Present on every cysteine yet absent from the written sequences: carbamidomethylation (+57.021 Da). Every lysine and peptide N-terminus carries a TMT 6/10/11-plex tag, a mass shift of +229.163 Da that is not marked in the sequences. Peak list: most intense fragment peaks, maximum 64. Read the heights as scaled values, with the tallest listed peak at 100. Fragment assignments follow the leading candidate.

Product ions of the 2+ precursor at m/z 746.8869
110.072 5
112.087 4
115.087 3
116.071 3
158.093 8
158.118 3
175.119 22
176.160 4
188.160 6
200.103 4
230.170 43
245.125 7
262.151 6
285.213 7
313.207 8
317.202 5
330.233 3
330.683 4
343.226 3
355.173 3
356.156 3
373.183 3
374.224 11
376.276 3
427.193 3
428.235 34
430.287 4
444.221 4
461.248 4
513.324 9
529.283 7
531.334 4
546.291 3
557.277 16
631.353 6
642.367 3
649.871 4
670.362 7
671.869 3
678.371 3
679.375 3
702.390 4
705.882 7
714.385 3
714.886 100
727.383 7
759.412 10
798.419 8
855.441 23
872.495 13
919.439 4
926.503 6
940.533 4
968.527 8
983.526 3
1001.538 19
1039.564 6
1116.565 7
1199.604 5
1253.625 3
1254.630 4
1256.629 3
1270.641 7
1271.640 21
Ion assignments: 112.09 -> R-NH3 immonium, 158.09 -> y1-NH3+, 175.12 -> y1+, 230.17 -> whole tag, 245.13 -> y2-NH3+, 262.15 -> y2+, 373.18 -> y3-NH3+, 428.24 -> y9-NH3++, 444.22 -> y4-NH3+, 461.25 -> y4+, 557.28 -> b3-CH4SO+, 631.35 -> y6+, 670.36 -> b4-CH4SO+, 702.39 -> y7+, 714.89 -> prec-CH4SO++, 727.38 -> b5-CH4SO+, 759.41 -> y8+, 798.42 -> b6-CH4SO+, 855.44 -> b7-CH4SO+, 872.50 -> y9+, 919.44 -> b7+, 968.53 -> b8-CH4SO+, 983.53 -> y10-H2O+, 1001.54 -> y10+, 1039.56 -> b9-CH4SO+, 1116.57 -> y11+
Best match: M[Oxidation]DELGAGIAQSR
Reliability: 99%
Modified residues: oxidation on M1
Formula: C58[13C]4H106N17[15N]O22S
Monoisotopic mass: 1491.7554 Da
Mass error: +2.6 ppm
Explained intensity: 67%
Backbone bonds with an ion: 10 of 11
Protein match: E3 ubiquitin-protein ligase TRIM47 (Trim47, Q8C0E3)
Position in protein: 243-254
Neutral mass: 1491.759 Da
Order taken from the database: A9-Q10

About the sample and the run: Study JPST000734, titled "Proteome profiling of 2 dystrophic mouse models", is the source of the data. Taxon: Mus musculus. Experimental condition: strain: C57BL/6 background; material: tibialis anterior muscle; health: mixed: healthy and Duchenne muscular dystrophy models; time: 16 weeks of age; multiplexed genotypes: wild type, mdx, mdx52 (3 mice each); fraction: IEF fraction 32. The protease here was trypsin. Tandem mass spectra were obtained on Q Exactive by means of HCD fragmentation.